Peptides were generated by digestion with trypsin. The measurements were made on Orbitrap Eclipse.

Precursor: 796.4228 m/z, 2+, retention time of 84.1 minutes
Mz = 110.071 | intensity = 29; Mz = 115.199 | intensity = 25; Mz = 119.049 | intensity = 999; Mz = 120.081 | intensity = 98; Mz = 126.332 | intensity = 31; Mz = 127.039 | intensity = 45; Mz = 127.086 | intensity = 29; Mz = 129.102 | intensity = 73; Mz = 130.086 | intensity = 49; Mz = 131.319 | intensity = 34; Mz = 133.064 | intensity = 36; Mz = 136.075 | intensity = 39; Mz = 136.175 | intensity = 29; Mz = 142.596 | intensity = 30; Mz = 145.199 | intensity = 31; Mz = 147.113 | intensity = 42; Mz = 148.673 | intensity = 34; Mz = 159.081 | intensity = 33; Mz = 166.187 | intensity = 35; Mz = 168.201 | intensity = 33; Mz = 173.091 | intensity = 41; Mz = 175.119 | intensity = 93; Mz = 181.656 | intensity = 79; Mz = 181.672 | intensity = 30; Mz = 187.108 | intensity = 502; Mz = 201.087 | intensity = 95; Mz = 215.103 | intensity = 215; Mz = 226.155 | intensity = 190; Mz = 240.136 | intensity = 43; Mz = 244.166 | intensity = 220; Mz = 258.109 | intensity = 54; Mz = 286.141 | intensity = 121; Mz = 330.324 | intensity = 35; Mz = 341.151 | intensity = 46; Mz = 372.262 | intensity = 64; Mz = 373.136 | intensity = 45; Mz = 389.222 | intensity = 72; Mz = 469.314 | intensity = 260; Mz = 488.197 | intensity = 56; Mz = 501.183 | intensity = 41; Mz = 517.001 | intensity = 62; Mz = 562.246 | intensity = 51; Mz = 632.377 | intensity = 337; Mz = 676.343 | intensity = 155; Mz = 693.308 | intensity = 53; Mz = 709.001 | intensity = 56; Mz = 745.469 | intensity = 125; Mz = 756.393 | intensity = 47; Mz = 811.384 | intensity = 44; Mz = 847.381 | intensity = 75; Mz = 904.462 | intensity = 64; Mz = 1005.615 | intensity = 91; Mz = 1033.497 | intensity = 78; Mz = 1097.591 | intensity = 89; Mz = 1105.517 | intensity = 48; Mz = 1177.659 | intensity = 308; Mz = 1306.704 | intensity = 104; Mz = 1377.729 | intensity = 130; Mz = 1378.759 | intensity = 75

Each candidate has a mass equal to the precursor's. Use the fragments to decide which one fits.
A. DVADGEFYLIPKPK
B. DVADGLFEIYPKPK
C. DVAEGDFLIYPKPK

C fits best.

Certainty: 0.99
Peak labels: immonium F at 120.081, y(1)-H2O+ at 129.102, y(1)-NH3+ at 130.086, immonium Y at 136.075, y(1)+ at 147.113, int. AE-CO at 173.091, a(2)+ at 187.108, int. AE at 201.087, b(2)+ at 215.103, y(2)-H2O+ at 226.155, y(2)+ at 244.166, int. AEG at 258.109, b(3)+ at 286.141, y(3)+ at 372.262, int. AEGD at 373.136, int. YPK at 389.222, y(4)+ at 469.314, y(5)+ at 632.377, y(6)+ at 745.469, b(8)+ at 847.381, y(8)+ at 1005.615, b(10)-H2O+ at 1105.517, y(10)+ at 1177.659, y(11)+ at 1306.704, y(12)+ at 1377.729